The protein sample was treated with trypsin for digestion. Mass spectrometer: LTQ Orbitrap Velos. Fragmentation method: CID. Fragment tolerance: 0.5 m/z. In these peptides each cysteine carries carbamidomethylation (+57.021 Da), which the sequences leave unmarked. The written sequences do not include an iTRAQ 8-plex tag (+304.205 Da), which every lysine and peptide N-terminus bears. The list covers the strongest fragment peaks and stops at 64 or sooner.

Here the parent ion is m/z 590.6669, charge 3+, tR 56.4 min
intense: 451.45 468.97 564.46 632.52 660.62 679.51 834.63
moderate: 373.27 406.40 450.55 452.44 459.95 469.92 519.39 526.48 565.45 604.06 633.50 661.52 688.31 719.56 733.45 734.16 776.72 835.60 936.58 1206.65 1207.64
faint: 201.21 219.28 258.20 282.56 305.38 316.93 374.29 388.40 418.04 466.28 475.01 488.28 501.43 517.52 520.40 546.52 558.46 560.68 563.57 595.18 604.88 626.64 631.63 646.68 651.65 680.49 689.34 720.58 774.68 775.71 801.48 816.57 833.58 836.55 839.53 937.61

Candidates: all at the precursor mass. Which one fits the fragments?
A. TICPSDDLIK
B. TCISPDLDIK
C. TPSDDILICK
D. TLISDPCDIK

D

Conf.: 99%
Annotated peaks: 451.45 is y1+, 564.46 is y2+, 679.51 is y3+, 839.53 is y4+, 936.58 is y5+, 468.97 is y5++, 526.48 is y6++, 626.64 is y8++, 406.40 is b1+, 519.39 is b2+, 632.52 is b3+, 719.56 is b4+, 834.63 is b5+, 1206.65 is b8+, 604.06 is b8++, 660.62 is b9++, 459.95 is y5-H2O++, 501.43 is b2-H2O+, 816.57 is b5-H2O+, 452.44 is y1+ iso1, 520.40 is b2+ iso1, 565.45 is y2+ iso1, 633.50 is b3+ iso1, 680.49 is y3+ iso1, 720.58 is b4+ iso1, 835.60 is b5+ iso1, 937.61 is y5+ iso1, 1207.64 is b8+ iso1